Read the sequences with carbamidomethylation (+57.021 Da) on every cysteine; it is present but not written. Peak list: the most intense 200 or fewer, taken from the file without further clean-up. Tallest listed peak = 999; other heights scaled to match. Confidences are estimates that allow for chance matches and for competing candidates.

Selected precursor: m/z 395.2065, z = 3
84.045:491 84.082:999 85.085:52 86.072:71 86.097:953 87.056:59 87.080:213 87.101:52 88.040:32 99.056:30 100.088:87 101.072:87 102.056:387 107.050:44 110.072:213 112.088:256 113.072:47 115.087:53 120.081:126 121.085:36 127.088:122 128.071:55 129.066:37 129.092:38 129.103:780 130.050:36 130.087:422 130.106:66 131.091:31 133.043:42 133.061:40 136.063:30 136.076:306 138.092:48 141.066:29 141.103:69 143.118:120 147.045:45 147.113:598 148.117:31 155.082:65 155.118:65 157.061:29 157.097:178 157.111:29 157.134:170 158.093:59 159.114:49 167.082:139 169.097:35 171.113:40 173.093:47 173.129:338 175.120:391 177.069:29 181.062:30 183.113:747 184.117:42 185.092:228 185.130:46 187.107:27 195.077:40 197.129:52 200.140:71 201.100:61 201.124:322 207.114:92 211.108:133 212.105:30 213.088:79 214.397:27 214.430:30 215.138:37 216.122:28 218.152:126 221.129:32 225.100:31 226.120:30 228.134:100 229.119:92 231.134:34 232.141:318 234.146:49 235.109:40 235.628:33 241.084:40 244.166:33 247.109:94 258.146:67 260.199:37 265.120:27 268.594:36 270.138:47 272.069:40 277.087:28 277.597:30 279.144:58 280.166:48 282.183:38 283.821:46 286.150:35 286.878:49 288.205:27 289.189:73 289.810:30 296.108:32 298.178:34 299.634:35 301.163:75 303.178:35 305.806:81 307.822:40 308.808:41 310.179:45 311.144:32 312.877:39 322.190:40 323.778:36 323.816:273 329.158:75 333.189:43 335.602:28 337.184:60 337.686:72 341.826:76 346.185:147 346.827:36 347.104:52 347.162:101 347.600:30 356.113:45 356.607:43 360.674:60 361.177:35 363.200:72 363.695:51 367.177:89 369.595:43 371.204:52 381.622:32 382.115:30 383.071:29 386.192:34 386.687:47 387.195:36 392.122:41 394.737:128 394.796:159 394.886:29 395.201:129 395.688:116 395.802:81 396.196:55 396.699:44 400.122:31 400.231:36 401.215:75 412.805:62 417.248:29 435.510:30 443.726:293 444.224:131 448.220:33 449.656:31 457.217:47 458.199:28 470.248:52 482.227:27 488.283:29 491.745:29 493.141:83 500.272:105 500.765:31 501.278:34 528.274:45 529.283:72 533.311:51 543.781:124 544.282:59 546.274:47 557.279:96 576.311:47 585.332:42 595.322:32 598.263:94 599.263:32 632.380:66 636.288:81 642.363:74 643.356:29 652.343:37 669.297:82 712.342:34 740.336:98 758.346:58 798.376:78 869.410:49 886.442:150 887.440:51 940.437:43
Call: PSLPDRNDAAK - 0.99
Molecular formula: C49H82N16O18
Calculated mass: 1182.5993 Da
Bonds covered: 7 of 10
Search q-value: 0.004
Source protein: SURP and G-patch domain-containing protein 2 (SUGP2, Q8IX01)
Taxon: Homo sapiens
Neutral mass: 1182.598 Da
Labelled peaks:
84.082 immonium K-NH3
85.085 immonium K-NH3 isotope
86.097 immonium L/I
87.056 immonium N
87.101 immonium L/I isotope
88.040 immonium D
112.088 immonium R-NH3
129.103 y1-H2O
130.087 y1-NH3
130.106 y1-H2O isotope
131.091 y1-NH3 isotope
147.113 y1
148.117 y1 isotope
157.097 a2
167.082 b2-H2O
185.092 b2
200.140 y2-H2O
201.124 y2-NH3
218.152 y2
280.166 b3-H2O
289.189 y3
298.178 b3
337.686 y6++
386.192 y7-H2O++
386.687 y7-NH3++
387.195 y4-NH3
443.726 y8++
444.224 y8++ isotope
448.220 b8++
457.217 internal RNDA
500.272 y9++
543.781 y10++
544.282 y10++ isotope
598.263 internal PDRND
599.263 internal PDRND isotope
669.297 internal PDRNDA
869.410 y8-NH3
886.442 y8
887.440 y8 isotope

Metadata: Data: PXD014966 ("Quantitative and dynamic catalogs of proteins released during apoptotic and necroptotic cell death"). The sample analysed here came from Homo sapiens. Urea denaturation and sonication, DTT reduction, iodoacetamide alkylation, LysC/trypsin overnight digestion, C18 StageTip cleanup; label-free LC-MS/MS on Orbitrap instruments. Recorded for this sample: time: 7 h; method: label-free. For digestion, trypsin was used. Precursors were fragmented using HCD.